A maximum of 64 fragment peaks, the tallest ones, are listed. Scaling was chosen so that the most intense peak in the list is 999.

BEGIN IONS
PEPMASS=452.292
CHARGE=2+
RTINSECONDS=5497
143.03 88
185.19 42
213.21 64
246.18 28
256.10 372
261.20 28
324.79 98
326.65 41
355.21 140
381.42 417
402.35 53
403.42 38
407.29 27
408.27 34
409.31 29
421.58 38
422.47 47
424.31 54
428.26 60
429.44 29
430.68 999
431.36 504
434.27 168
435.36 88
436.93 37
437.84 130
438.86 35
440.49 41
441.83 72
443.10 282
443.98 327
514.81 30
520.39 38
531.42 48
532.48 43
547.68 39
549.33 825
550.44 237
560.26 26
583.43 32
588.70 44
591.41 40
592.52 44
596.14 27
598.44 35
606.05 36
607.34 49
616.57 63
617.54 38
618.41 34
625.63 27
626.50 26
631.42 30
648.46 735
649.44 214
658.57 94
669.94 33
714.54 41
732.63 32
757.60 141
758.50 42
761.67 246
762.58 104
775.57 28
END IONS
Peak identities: y2 (246.18), y3 (402.35), y4 (549.33), y5 (648.46), y5++ (324.79), y6 (761.67), y6++ (381.42), b1 (143.03), b2 (256.10), b3 (355.21), b5 (658.57), b6 (757.60), y5-NH3 (631.42), parent-H2O++ (443.10), y4 isotope (550.44), y5 isotope (649.44), b6 isotope (758.50), y6 isotope (762.58)
Possible peptides:
* [Carbamyl]-VLVFRVK	0.80

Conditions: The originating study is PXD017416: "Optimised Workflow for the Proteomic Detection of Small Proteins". Biological source: Bacillus subtilis subsp. subtilis str. 168. Experimental condition: strain: 168 trp+; material: cells; extract: Lys-C digest; method: LTQ Orbitrap Elite, CID. Fragmentation mode: CID. MS2 resolution: low (0.5 m/z tolerance).